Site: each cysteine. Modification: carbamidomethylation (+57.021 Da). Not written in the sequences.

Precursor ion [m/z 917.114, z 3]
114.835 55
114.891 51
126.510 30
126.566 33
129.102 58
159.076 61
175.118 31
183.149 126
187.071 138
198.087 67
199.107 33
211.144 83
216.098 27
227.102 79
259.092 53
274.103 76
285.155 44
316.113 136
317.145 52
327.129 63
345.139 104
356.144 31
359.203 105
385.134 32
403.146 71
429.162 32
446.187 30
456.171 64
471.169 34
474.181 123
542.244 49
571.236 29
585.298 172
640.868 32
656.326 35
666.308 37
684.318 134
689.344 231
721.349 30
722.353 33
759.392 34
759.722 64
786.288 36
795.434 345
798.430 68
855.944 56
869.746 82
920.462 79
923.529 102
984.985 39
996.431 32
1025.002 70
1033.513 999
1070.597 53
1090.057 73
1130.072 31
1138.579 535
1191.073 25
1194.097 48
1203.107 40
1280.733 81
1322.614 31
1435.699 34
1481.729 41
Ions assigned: 175.118 [y1 +R]; 359.203 [y3 +PS]; 585.298 [y5 +PE]; 795.434 [y7 +PI]; 923.529 [y8 +K]; 1070.597 [y9 +F]; 1280.733 [y11 +PL]; 640.868 [y11++]; 798.430 [y14++ +SNN]; 855.944 [y15++ +D]; 920.462 [y16++ +E]; 984.985 [y17++ +E]; 1033.513 [y18++ +P]; 1090.057 [y19++ +L]; 1138.579 [y20++ +P]; 1203.107 [y21++ +E]; 159.076 [b2 +AS]; 216.098 [b3 +G]; 345.139 [b4 +E]; 474.181 [b5 +E]; 571.236 [b6 +P]; 684.318 [b7 +L]; 1025.002 [y18-NH3++]; 1130.072 [y20-NH3++]; 1194.097 [y21-H2O++]; 198.087 [b3-H2O]; 327.129 [b4-H2O]; 456.171 [b5-H2O]; 666.308 [b7-H2O]; 317.145 [a4]; 446.187 [a5]; 656.326 [a7]; 183.149 [internal PL-CO]; 187.071 [internal GE]; 199.107 [internal EP-CO]; 211.144 [internal PL]; 227.102 [internal EP]; 259.092 [internal EE]; 274.103 [internal SGE]; 316.113 [internal GEE]; 356.144 [internal EEP]; 403.146 [internal SGEE]; 471.169 [internal PEED]
First choice: ASGEEPLPEEDSNNPLFKPIPEPSR (prob. 0.99)
Molecular formula: C120H185N31O43
Calculated mass: 2748.3243 Da
Share of listed intensity explained: 81%
Bonds covered: 17 of 24
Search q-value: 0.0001
Residues the ladder does not order: A1-S2, S12-N14, P15-L16, P19-I20, P21-E22, P23-S24

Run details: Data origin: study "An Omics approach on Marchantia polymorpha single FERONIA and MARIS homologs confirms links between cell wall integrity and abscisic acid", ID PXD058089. The sample was obtained from Marchantia polymorpha. Conditions of this sample: run type: fraction series; material: thallus with rhizoids; pooled conditions: Tak-1, Tak-2, Mpfer-1, Mpmri-1; extract: strong cation exchange fractionation; fraction: SCX fraction 5. Proteolysis: trypsin. Instrument: Q Exactive Plus; fragmentation: HCD.